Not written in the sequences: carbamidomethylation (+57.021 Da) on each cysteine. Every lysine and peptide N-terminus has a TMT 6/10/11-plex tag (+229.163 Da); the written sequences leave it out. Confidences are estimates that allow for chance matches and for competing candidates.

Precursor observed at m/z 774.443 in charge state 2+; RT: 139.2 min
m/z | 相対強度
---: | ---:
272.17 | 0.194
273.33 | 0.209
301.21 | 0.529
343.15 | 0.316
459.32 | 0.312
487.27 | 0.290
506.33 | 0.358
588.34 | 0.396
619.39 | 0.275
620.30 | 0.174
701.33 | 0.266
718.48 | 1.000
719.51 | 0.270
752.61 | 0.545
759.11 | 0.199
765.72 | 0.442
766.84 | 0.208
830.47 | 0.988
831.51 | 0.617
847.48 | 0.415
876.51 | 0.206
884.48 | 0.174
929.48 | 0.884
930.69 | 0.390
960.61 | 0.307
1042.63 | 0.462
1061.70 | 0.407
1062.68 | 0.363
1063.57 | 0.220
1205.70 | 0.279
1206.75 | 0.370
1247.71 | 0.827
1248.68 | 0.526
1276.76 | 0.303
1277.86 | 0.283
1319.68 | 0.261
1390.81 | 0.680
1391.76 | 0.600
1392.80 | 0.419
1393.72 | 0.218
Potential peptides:
1) AWTLEVLYAPR [0.99]
Chemical formula: C71[13C]4H115N16[15N]O18 | Calculated mass: 1546.8711 Da | Backbone bonds with an ion: 9 of 10 | Residues the ladder does not order: P10-R11
Peak identities: y6 = 718.48 | b5 = 830.47 | b6 = 929.48 | y10 = 1247.71 | b5 M+1 = 831.51 | b1 = 301.21 | y10 M+1 = 1248.68 | b7 = 1042.63 | prec-H2O^2 = 765.72 | y7 = 847.48 | y9 = 1061.70 | b3 = 588.34 | y4 = 506.33 | y3 = 343.15 | a2 = 459.32 | y8 = 960.61 | b9 = 1276.76 | b2 = 487.27 | b9 M+1 = 1277.86 | b8 = 1205.70 | y5 = 619.39 | y6 M+1 = 719.51 | b4 or y6-NH3 = 701.33 | a1 = 273.33 | y2 = 272.17

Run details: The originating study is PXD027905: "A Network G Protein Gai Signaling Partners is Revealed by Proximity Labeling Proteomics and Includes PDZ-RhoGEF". This one is from Homo sapiens. Cleavage enzyme: trypsin. Acquired on Orbitrap Fusion with CID. Low-resolution MS/MS; allow 0.5 m/z on fragment masses.